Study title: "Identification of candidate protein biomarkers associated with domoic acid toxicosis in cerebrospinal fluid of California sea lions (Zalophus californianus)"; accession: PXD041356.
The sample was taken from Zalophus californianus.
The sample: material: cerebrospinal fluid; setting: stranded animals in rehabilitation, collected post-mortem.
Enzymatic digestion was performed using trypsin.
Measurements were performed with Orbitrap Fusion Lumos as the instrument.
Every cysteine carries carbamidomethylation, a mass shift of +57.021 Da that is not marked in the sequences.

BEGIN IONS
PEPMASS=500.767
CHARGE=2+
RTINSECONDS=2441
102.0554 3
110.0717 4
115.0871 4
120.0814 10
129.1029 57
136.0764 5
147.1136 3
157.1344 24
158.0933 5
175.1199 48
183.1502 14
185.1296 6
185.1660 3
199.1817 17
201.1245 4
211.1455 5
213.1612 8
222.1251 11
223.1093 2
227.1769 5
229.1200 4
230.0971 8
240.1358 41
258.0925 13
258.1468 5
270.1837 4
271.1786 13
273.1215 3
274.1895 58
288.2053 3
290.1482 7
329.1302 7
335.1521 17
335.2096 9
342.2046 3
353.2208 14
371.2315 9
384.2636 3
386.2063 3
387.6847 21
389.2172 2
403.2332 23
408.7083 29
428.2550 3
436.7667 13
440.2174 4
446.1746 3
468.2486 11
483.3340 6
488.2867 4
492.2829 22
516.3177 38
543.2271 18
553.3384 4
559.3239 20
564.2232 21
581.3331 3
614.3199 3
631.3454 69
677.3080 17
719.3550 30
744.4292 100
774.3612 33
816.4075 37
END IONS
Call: ALPCAVDVR (very high)
Modifications: only the fixed ones; Monoisotopic mass: 999.5172 Da; Explained intensity: 29%; Bond coverage: 7 of 8; Measured neutral mass: 999.519 Da; Stretches of unproven order: A1-L2
Marked peaks:
y2 274.1895
y1 175.1199
y7 816.4075
y6 719.3550
y7^2 408.7083
a2 157.1344
y5 559.3239
internal PCAVD 543.2271
internal PCA 329.1302
b2 185.1296
y1-NH3 158.0933
y4 488.2867
internal CAVD 446.1746
y3 389.2172